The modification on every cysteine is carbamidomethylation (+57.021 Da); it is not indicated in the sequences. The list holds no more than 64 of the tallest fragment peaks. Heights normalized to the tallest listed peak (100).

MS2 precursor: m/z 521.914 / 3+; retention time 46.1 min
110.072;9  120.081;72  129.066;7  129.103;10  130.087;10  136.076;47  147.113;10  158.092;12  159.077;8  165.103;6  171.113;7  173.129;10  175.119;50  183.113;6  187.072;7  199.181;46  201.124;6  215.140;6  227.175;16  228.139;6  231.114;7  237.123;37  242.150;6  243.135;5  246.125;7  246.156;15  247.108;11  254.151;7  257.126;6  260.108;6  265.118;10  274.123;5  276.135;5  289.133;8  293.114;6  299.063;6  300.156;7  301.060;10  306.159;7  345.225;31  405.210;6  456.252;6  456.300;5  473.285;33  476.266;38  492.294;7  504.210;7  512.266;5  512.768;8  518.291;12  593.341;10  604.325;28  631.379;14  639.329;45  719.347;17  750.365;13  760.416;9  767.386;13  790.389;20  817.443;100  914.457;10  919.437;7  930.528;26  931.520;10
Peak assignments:
y1-NH3 158.092
b2 159.077
y1 175.119
y2 246.156
b3-H2O 254.151
y3 345.225
y4 473.285
y5 604.325
y6 719.347
y7 790.389
y8 919.437
Call: GTLQNMEADMQVAR - 99%
Chemical formula: C62H106N20O23S2
Calculated monoisotopic mass: 1562.7181 Da
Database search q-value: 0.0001
Observed mass: 1562.720 Da

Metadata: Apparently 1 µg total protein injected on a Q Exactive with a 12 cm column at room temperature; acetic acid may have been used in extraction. Proteolytic enzyme: trypsin. Fragmented by HCD.